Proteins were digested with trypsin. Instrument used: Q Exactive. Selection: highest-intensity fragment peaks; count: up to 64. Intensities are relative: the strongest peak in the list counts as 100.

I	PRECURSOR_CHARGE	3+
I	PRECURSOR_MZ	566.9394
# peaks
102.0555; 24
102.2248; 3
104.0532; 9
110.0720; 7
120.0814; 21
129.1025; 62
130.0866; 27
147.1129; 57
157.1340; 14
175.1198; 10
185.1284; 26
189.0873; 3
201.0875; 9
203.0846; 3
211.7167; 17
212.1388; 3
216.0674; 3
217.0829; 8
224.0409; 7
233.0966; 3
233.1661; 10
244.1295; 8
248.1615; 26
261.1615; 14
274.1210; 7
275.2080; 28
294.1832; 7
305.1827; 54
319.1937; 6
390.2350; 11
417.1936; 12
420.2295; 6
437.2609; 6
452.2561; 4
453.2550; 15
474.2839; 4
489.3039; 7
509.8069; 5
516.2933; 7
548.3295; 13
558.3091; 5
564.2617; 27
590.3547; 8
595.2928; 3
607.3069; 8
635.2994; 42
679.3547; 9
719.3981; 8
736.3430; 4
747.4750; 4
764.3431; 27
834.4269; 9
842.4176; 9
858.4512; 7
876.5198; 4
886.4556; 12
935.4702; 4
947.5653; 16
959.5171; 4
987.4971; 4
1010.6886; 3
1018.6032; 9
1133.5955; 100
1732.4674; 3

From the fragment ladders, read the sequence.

The precursor, m/z 566.9394 with charge state 3+, has neutral mass 1697.796 Da.

The y series is read from the C-terminus and starts from water plus a proton (19.018):
y1 147.1129: +128.0951 = K
y2 275.2080: +128.0951 = K
y3 390.2350: +115.0270 = possibly D
y4 489.3039: +99.0689 = V
y5 590.3547: +101.0508 = T
y6 719.3981: +129.0434 = E
y7 834.4269: +115.0288 = D
y8 935.4702: +101.0433 = T
Going from the last y ion to the whole peptide (MH+): 763.33 = a gap, left open

Reading from the N-terminal end, the b series starts at a proton (1.007):
b? 417.1936: +416.1863 = a gap, left open
b? 564.2617: +147.0681 = F
b? 635.2994: +71.0377 = A
b? 764.3431: +129.0437 = E

Partial sequence: (416.1863 Da)FAETDETV(115.0270 Da)KK.

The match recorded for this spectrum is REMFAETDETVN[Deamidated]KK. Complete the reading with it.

REM weighs 416.184, for the gap of 416.1863.
N[Deamidated] weighs 115.027, for the gap of 115.0270.
The peptide's calculated mass is 1697.793 Da.

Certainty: 99%
Ions assigned: 102.0555 (imm. E) | 104.0532 (imm. M) | 120.0814 (imm. F) | 129.1025 (y1-H2O) | 130.0866 (y1-NH3) | 147.1129 (y1) | 274.1210 (b4-NH3++) | 275.2080 (y2) | 390.2350 (y3) | 417.1936 (b3) | 489.3039 (y4) | 564.2617 (b4) | 590.3547 (y5) | 607.3069 (a5) | 635.2994 (b5) | 719.3981 (y6) | 736.3430 (a6) | 764.3431 (b6) | 834.4269 (y7) | 935.4702 (y8)